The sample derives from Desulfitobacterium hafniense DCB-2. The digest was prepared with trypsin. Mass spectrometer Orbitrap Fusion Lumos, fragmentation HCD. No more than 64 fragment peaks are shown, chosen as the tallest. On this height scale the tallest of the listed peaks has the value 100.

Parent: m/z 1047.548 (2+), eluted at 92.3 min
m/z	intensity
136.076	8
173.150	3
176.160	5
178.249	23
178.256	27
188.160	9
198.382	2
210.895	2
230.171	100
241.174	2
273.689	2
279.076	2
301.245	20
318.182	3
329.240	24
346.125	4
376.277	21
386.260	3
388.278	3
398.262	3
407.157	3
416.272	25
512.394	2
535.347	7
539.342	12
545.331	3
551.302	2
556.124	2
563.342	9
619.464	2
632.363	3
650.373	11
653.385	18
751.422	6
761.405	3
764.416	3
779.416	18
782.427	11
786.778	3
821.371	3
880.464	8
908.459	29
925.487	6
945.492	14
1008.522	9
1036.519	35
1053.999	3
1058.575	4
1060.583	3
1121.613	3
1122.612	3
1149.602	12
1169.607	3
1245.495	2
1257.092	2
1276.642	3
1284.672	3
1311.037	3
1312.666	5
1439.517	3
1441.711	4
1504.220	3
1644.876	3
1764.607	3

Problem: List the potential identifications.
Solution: (tmt)-VSFSEEQLYQ(deam)NYK(tmt)
Confidence: very high

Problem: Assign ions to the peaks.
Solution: {"136.076": "imm Y", "230.171": "intact tag", "301.245": "a1", "329.240": "b1", "346.125": "internal SEE", "376.277": "y1", "388.278": "a2", "398.262": "b2-H2O", "407.157": "internal YQ(deam)N", "416.272": "b2", "535.347": "a3", "539.342": "y2", "545.331": "b3-H2O", "563.342": "b3", "632.363": "b4-H2O", "650.373": "b4", "653.385": "y3", "751.422": "a5", "761.405": "b5-H2O", "764.416": "y4-H2O", "779.416": "b5", "782.427": "y4", "880.464": "a6", "908.459": "b6", "945.492": "y5", "1008.522": "a7", "1036.519": "b7", "1058.575": "y6", "1121.613": "a8", "1122.612": "a8 iso1", "1149.602": "b8", "1169.607": "y7-NH3", "1284.672": "a9", "1312.666": "b9", "1441.711": "b10"}

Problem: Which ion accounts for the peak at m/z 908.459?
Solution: m/z 908.459: b6, the first 6 residues (VSFSEE), charge 1+.

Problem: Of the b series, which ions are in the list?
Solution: b1, b2, b3, b4, b5, b6, b7, b8, b9 and b10.